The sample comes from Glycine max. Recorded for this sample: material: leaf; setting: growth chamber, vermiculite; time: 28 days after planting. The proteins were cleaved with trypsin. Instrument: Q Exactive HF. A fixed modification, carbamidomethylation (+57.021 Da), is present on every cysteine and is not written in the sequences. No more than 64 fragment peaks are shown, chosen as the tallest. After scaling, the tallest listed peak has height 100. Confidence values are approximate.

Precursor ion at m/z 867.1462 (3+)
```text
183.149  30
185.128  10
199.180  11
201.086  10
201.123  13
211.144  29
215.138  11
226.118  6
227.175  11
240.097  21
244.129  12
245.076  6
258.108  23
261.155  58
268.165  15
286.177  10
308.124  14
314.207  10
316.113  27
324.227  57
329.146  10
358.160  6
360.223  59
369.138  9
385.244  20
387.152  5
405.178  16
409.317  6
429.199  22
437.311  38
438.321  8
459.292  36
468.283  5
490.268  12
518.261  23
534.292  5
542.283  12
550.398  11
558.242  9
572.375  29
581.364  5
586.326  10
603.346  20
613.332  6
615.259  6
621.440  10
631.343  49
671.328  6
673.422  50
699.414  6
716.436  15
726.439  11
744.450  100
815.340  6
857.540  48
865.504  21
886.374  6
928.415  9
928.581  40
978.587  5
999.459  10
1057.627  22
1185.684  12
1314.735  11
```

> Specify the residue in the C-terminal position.
Lysine, symbol K.

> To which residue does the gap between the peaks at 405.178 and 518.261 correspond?
The observed gap, 113.083, agrees with the residue mass of leucine or isoleucine (L/I), 113.084.

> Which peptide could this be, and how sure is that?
{"SGYPILIIAEDIEQEALATLVVNK": "very strong"}

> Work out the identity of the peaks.
744.450	y7
360.223	y3
261.155	y2
324.227	PIL internal
673.422	y6
631.343	b6
857.540	y8
928.581	y9
437.311	PILI internal
459.292	y4
183.149	PI-CO internal
572.375	y5
211.144	PI internal
316.113	AED internal
518.261	b5
258.108	EQ internal
1057.627	y10
429.199	IAED internal
240.097	EQ-H2O internal
603.346	a6
385.244	ATLV internal
405.178	b4
268.165	LAT-H2O internal
308.124	b3
1185.684	y11
244.129	y2-NH3
490.268	a5
215.138	TL internal
199.180	IL-CO internal
726.439	y7-H2O
1314.735	y12
227.175	IL internal
550.398	PILII internal
201.086	AE internal
314.207	TLV internal
185.128	IA internal
286.177	LAT internal
329.146	QEA internal
369.138	EQE-H2O internal
358.160	EDI internal
613.332	b6-H2O
245.076	ED internal
387.152	EQE internal

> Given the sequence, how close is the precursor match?
Taking 867.1458 as the calculated m/z, the error equals +0.4 ppm.

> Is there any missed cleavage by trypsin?
Count: 0.

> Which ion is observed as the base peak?
Ion: y7. m/z: 744.450. Corresponds to the last 7 residues (ATLVVNK), charge 1+.